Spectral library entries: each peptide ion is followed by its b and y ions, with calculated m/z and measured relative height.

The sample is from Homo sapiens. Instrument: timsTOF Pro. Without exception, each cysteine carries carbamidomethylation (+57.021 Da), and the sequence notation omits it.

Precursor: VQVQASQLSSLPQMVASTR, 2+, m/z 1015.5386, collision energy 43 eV
228.1343 = 0.428 [b2] / 276.1666 = 0.361 [y2] / 363.1987 = 0.395 [y3] / 434.2358 = 0.524 [y4] / 455.2613 = 0.374 [b4]
526.2984 = 0.762 [b5] / 533.3042 = 0.415 [y5] / 741.3890 = 0.163 [b7] / 792.4033 = 0.354 [y7] / 854.4730 = 0.551 [b8]
889.4560 = 1.000 [y8] / 941.5051 = 0.578 [b9] / 1089.5721 = 0.129 [y10] / 1176.6041 = 0.245 [y11] / 1289.6882 = 0.476 [y12]
1497.7729 = 0.238 [b14]

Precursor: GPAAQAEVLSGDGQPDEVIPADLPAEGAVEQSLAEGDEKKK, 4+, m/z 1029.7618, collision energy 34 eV
425.2143 = 0.500 [b5] / 625.2940 = 0.648 [b7] / 724.3624 = 0.648 [b8] / 837.4465 = 0.445 [b9] / 924.4785 = 0.531 [b10]
1057.5342 = 0.523 [y20^2+] / 1096.5270 = 0.523 [b12] / 1141.5791 = 1.000 [y22^2+] / 1198.1212 = 0.789 [y23^2+] / 1281.6069 = 0.180 [b14]

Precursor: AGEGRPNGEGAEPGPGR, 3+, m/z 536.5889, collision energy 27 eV
329.1932 = 0.448 [y3] / 386.2146 = 0.841 [y4] / 463.2097 = 1.000 [b10^2+] / 483.2674 = 0.766 [y5] / 498.7283 = 0.565 [b11^2+]
612.3100 = 0.303 [y6] / 675.8291 = 0.697 [y14^2+] / 682.3267 = 0.372 [b7] / 740.3504 = 0.821 [y15^2+] / 768.8611 = 0.448 [y16^2+]
868.3907 = 0.510 [b9] / 869.4112 = 0.421 [y9] / 925.4122 = 0.414 [b10] / 996.4493 = 0.435 [b11] / 1125.4919 = 0.324 [b12]

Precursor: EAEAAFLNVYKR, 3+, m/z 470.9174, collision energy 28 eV
303.2139 = 0.432 [y2] / 340.1979 = 0.727 [y5^2+] / 396.7400 = 0.448 [y6^2+] / 466.2773 = 0.530 [y3] / 470.2742 = 0.481 [y7^2+]
505.7927 = 0.612 [y8^2+] / 541.3113 = 0.497 [y9^2+] / 565.3456 = 0.667 [y4] / 679.3886 = 1.000 [y5] / 732.3563 = 0.191 [b7]
792.4727 = 0.558 [y6] / 939.5411 = 0.508 [y7] / 1010.5782 = 0.372 [y8] / 1081.6152 = 0.219 [y9]

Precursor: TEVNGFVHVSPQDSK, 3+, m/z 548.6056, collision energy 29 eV
330.1660 = 0.604 [b3] / 449.2249 = 0.553 [y8^2+] / 477.2303 = 0.396 [y4] / 492.2509 = 0.132 [b9^2+] / 498.7591 = 0.642 [y9^2+]
501.2303 = 0.472 [b5] / 572.2933 = 0.447 [y10^2+] / 574.2831 = 1.000 [y5] / 600.8040 = 0.648 [y11^2+] / 657.8255 = 0.623 [y12^2+]
661.3151 = 0.705 [y6] / 707.3597 = 0.403 [y13^2+] / 760.3835 = 0.415 [y7] / 897.4424 = 0.459 [y8] / 996.5109 = 0.371 [y9]